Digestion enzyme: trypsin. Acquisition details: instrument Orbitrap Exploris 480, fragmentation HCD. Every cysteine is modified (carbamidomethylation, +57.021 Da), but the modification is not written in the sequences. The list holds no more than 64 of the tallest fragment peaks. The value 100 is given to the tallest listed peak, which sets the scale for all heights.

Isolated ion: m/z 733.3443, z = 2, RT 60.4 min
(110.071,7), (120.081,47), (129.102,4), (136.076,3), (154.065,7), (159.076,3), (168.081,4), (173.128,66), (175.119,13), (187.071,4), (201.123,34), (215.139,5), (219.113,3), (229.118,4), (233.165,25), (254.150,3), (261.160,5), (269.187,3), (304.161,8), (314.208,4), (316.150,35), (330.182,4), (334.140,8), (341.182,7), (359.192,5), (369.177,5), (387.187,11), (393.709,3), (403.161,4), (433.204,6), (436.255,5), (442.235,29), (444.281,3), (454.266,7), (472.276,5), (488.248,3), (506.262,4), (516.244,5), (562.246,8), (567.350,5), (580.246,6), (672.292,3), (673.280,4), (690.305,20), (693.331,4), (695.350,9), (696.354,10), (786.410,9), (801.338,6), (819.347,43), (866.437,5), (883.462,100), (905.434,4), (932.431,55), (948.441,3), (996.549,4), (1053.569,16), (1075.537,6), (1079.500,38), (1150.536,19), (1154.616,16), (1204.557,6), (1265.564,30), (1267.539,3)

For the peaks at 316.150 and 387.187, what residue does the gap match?
Observed 71.037, residue mass 71.037, matched to alanine (A).

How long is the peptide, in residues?
The peptide is 12 residues long.

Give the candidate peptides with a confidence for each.
1. SLDAFLEQEEER (99%)

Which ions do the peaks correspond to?
173.128 (a2+); 932.431 (y7+); 120.081 (imm(F)); 819.347 (y6+); 1079.500 (y8+); 316.150 (b3+); 201.123 (b2+); 1265.564 (y10+); 233.165 (internal-FL-CO); 690.305 (y5+); 1150.536 (y9+); 175.119 (y1+); 387.187 (b4+); 562.246 (y4+); 304.161 (y2+); 334.140 (internal-DAF); 433.204 (y3+); 801.338 (y6-H2O+); 516.244 (b5-H2O+); 261.160 (internal-FL); 369.177 (b4-H2O+); 359.192 (a4+); 187.071 (internal-DA); 673.280 (y5-NH3+); 229.118 (internal-LD); 672.292 (y5-H2O+); 219.113 (internal-AF); 159.076 (internal-DA-CO)

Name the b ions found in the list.
b2, b3 and b4.

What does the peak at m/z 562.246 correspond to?
That peak, m/z 562.246, is y4+: the last 4 residues (EEER), charge 1+.